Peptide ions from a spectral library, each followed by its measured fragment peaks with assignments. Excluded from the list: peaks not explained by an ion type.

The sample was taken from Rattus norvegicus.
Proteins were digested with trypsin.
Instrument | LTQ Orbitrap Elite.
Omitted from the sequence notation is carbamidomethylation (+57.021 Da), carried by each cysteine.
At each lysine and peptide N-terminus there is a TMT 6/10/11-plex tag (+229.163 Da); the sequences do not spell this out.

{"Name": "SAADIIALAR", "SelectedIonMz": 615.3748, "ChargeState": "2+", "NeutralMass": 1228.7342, "mz": [158.092, 175.119, 185.128, 229.129, 230.170, 246.156, 289.208, 317.202, 342.214, 359.241, 388.239, 459.276, 543.362, 574.304, 606.370, 656.446, 687.388, 772.471, 800.472, 842.508, 843.513, 871.510, 913.548, 984.595], "intensity": [17, 86, 14, 21, 76, 11, 14, 26, 11, 8, 15, 9, 11, 100, 12, 64, 87, 9, 35, 9, 9, 49, 17, 11], "ann": ["y1-NH3+", "y1+", "internal IA", "y2-NH3+", "whole tag", "y2+", "a1+", "b1+", "y3-NH3+", "y3+", "b2+", "b3+", "y5+", "b4+", "p-H2O++", "y6+", "b5+", "a6+", "b6+", "y8+", "a7+", "b7+", "y9+", "b8+"]}
Estimated probability: 99%

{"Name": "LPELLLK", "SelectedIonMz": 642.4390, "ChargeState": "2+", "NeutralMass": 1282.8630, "mz": [199.108, 227.103, 230.170, 315.259, 340.186, 343.254, 376.276, 440.308, 453.273, 471.317, 489.360, 569.348, 602.443, 654.443, 682.433, 715.527, 795.518, 941.623], "intensity": [4, 13, 100, 48, 14, 54, 25, 3, 7, 4, 20, 8, 16, 3, 9, 13, 9, 62], "ann": ["internal PE-CO", "internal PE", "whole tag", "a1+", "internal PEL", "b1+", "y1+", "b2+", "internal PELL", "y6++", "y2+", "b3+", "y3+", "a4+", "b4+", "y4+", "b5+", "y6+"]}
Estimated probability: 99%

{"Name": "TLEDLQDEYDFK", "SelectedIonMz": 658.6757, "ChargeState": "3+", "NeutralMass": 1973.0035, "mz": [101.071, 102.055, 120.081, 136.076, 227.066, 230.170, 244.093, 245.077, 376.276, 444.302, 523.344, 573.344, 638.371, 688.372, 801.450, 929.512, 1044.539], "intensity": [13, 11, 10, 45, 10, 44, 11, 12, 43, 9, 47, 12, 36, 100, 29, 11, 13], "ann": ["Imm-Q", "Imm-E", "Imm-F", "Imm-Y", "internal ED-H2O", "whole tag", "internal QD", "internal ED", "y1+", "b2+", "y2+", "b3+", "y3+", "b4+", "b5+", "b6+", "b7+"]}
Estimated probability: 98%